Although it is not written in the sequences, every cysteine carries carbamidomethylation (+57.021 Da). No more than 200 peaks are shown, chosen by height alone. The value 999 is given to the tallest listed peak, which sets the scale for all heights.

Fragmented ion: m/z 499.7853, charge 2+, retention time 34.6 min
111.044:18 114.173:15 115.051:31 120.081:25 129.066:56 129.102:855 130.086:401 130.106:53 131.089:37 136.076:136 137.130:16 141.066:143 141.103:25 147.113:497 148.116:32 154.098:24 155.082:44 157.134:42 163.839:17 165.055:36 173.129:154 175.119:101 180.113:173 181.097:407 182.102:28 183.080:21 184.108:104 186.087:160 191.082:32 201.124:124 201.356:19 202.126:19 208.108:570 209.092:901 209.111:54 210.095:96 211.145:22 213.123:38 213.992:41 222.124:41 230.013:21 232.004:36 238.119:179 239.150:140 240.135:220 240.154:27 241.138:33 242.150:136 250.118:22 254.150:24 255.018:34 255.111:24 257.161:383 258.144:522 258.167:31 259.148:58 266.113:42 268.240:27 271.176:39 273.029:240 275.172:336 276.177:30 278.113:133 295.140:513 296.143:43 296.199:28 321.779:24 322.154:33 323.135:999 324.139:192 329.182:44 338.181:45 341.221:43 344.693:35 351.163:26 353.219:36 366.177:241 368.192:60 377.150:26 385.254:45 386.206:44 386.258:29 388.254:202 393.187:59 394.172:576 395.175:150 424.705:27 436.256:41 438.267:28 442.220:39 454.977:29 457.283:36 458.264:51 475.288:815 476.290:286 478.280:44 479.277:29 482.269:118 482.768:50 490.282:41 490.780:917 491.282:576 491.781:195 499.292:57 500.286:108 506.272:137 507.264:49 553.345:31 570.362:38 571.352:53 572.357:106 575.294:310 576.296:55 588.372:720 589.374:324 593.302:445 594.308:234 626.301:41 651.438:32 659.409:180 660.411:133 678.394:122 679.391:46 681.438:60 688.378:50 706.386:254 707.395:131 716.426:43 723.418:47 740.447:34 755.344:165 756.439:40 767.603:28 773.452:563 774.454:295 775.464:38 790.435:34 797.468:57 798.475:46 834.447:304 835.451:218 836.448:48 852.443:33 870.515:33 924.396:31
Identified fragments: 147.113 = y1 | 275.172 = y2 | 388.254 = y3 | 475.288 = y4 | 588.372 = y5 | 659.409 = y6 | 716.426 = y7 | 773.452 = y8 | 129.102 = y1-H2O | 130.086 = y1-NH3 | 257.161 = y2-H2O | 258.144 = y2-NH3 | 458.264 = y4-NH3 | 570.362 = y5-H2O | 208.108 = b2-H2O | 209.092 = b2-NH3 | 266.113 = b3-NH3 | 322.154 = b4-H2O | 323.135 = b4-NH3 | 393.187 = b5-H2O | 394.172 = b5-NH3 | 506.272 = b6-H2O | 593.302 = b7-H2O | 706.386 = b8-H2O | 834.447 = b9-H2O | 490.780 = parent-H2O 2+ | 115.051 = int GG | 129.066 = int GA | 155.082 = int PG | 173.129 = int LS-CO | 186.087 = int GGA | 201.124 = int LS | 242.150 = int LQ | 329.182 = int SLQ | 130.106 = y1-H2O 13C | 131.089 = y1-NH3 13C | 148.116 = y1 13C | 202.126 = int LS 13C | 209.111 = b2-H2O 13C | 210.095 = b2-NH3 13C | 259.148 = y2-NH3 13C | 276.177 = y2 13C | 324.139 = b4-NH3 13C | 395.175 = b5-NH3 13C | 476.290 = y4 13C | 491.282 = parent-H2O 2+ 13C | 491.781 = parent-H2O 2+ 13C2 | 589.374 = y5 13C | 594.308 = b7-H2O 13C | 660.411 = y6 13C | 707.395 = b8-H2O 13C | 774.454 = y8 13C | 775.464 = y8 13C2 | 835.451 = b9-H2O 13C | 836.448 = b9-H2O 13C2
Leading candidate: QPGGALSLQK
Confidence: 99%
Could also be: n/a
Modified residues: none
Formula: C43H75N13O14
Error: +0.4 ppm
Backbone bonds with an ion: 8 of 9
Taxon: Homo sapiens
Observed mass: 997.556 Da

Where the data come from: The sample was obtained from Homo sapiens. Fragmentation = HCD.